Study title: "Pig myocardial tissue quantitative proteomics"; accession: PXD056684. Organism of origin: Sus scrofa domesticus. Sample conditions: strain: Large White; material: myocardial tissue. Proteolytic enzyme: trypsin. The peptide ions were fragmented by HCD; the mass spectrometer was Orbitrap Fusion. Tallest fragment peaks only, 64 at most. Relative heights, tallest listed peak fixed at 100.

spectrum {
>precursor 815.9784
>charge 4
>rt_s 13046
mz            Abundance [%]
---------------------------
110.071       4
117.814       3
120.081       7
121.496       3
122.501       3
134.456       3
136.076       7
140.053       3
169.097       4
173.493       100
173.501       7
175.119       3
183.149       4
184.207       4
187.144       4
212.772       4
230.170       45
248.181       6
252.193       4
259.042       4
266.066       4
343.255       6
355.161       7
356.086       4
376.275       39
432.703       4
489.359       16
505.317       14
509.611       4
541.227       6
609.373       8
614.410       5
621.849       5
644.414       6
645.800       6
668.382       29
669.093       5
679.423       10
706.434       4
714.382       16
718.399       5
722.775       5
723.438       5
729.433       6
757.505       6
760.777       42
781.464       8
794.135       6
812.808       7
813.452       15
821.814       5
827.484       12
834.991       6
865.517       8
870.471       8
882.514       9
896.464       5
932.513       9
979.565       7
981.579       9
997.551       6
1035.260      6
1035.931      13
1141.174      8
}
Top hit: (tmt)-LTLGDREVELLK(tmt)PIEDVTIYEK(tmt)
How sure: firm
Alternatives: none close
Elemental formula: C140[13C]12H253N30[15N]3O44
Calculated mass: 3259.8888 Da
Bonds covered: 12 of 21
Measured neutral mass: 3259.884 Da
Order not fixed by the main ion series: T2-G4, R6-E9, L10-K12, P13-I14, E15-D16
Labelled peaks:
mz,ion
136.076,immonium Y
230.170,intact tag
343.255,b1
376.275,y1
505.317,y2
609.373,b12(3+)
614.410,b4
621.849,b9(2+)
668.382,y3
679.423,b14(3+)
718.399,y10(2+)
729.433,b5
760.777,b16(3+)
781.464,y4
827.484,b18(3+)
882.514,y5
981.579,y6
997.551,b7-NH3
Apparently also in the isolation window: (tmt)-C(cam)APGVVGPAEADIDFDIIK(tmt), 3+, precursor 815.77. Ions: y2 489.359, b5 714.382, b6 813.452, b7 870.471, y6 979.565